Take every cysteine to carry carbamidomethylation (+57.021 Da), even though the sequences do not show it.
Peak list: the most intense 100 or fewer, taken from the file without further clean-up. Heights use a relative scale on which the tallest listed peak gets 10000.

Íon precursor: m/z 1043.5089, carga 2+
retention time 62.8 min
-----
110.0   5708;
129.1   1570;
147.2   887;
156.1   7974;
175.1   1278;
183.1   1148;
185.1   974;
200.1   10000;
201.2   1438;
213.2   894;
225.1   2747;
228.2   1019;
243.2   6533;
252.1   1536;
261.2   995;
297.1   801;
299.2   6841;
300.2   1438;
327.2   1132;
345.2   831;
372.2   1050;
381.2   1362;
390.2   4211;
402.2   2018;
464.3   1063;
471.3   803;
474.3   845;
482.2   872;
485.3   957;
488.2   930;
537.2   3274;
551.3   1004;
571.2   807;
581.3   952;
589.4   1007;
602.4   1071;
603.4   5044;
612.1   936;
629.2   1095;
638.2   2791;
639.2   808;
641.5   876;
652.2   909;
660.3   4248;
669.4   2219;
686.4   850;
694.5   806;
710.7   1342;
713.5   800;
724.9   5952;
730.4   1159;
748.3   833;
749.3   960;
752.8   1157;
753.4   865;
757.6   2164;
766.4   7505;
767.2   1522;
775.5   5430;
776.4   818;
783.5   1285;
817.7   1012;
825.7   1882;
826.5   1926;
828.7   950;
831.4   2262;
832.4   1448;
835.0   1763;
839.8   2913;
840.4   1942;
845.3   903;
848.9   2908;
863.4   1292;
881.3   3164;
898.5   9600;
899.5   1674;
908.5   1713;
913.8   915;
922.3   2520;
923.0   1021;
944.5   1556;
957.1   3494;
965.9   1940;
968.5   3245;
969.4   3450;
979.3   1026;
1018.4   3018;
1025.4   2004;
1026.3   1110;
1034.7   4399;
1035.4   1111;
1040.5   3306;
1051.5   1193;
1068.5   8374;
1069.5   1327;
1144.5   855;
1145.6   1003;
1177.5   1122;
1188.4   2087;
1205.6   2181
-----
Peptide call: RLTQAVNDAVHNETFFSH, probability 0.98
Formula: C91H136N28O29
Matched intensity: 50%
Cleavages seen: 12 of 17
Fragment assignments: 110.0 = immonium H; 129.1 = a1; 156.1 = y1; 243.2 = y2; 252.1 = b2-H2O; 390.2 = y3; 471.3 = a4; 482.2 = b4-NH3; 537.2 = y4; 603.4 = b11^2; 638.2 = y5; 639.2 = y5 13C; 641.5 = a6; 652.2 = y11^2 or b6-NH3; 660.3 = b12^2; 669.4 = b6; 724.9 = b13^2; 749.3 = y6-H2O; 766.4 = b7-NH3; 775.5 = b14^2; 783.5 = b7; 881.3 = y7; 898.5 = b8; 899.5 = b8 13C; 969.4 = b9; 1018.4 = y8; 1034.7 = p-H2O^2; 1051.5 = b10-NH3; 1068.5 = b10; 1069.5 = b10 13C; 1205.6 = b11

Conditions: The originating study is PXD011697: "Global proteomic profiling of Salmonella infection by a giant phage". The specimen is from Salmonella phage SPN3US. Experimental condition: material: cells; medium: M9CA medium with glucose. Digestion protease: trypsin. Note that the instrument was Orbitrap Fusion Lumos. The fragment scans are low resolution (about ±0.5 m/z).